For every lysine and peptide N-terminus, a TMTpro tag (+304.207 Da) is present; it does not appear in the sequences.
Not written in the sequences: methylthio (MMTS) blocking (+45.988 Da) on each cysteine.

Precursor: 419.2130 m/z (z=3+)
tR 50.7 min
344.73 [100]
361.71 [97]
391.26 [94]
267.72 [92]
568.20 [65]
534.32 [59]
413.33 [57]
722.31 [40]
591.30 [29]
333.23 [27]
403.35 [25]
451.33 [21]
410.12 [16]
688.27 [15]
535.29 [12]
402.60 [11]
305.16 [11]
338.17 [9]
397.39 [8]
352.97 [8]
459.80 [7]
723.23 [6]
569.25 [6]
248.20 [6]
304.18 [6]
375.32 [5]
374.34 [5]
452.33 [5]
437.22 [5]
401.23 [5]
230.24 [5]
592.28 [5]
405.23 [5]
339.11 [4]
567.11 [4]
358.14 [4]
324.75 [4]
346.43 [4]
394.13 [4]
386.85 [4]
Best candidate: NCPGPVYR, probability 0.99
Modifications: only the fixed ones
Calculated monoisotopic mass: 1254.6174 Da
Error: -0.2 ppm
Cleavages seen: 5 of 7
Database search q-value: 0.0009
Protein match: ALK tyrosine kinase receptor (ALK, Q9UM73)
Residues: 1353-1360
Organism: Homo sapiens
Matched peaks:
344.73 [100] y6^2
361.71 [97] b4^2
391.26 [94] a1
267.72 [92] y4^2
568.20 [65] b2
534.32 [59] y4
413.33 [57] p-H2O^3
722.31 [40] b4
591.30 [29] y5
333.23 [27] b3^2
403.35 [25] unassigned
451.33 [21] unassigned
410.12 [16] b5^2
688.27 [15] y6
535.29 [12] y4 isotope
402.60 [11] unassigned
305.16 [11] unassigned
338.17 [9] y2
397.39 [8] unassigned
352.97 [8] unassigned
459.80 [7] b6^2
723.23 [6] b4 isotope
569.25 [6] b2 isotope
248.20 [6] unassigned
304.18 [6] unassigned
375.32 [5] unassigned
374.34 [5] unassigned
452.33 [5] unassigned
437.22 [5] y3
401.23 [5] unassigned
230.24 [5] unassigned
592.28 [5] y5 isotope
405.23 [5] unassigned
339.11 [4] unassigned
567.11 [4] unassigned
358.14 [4] unassigned
324.75 [4] unassigned
346.43 [4] unassigned
394.13 [4] unassigned
386.85 [4] unassigned

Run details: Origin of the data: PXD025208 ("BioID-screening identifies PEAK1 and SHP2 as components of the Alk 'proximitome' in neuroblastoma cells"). Species of origin: Homo sapiens. Sample conditions: strain: neuroblastoma cell line expressing inducible ALK-BirA*; material: cells; extract: streptavidin pull-down of biotinylated proteins. Digestion was done with trypsin. Instrument and fragmentation method: Orbitrap Fusion Lumos, CID. Expect fragment mass errors of up to 0.5 m/z.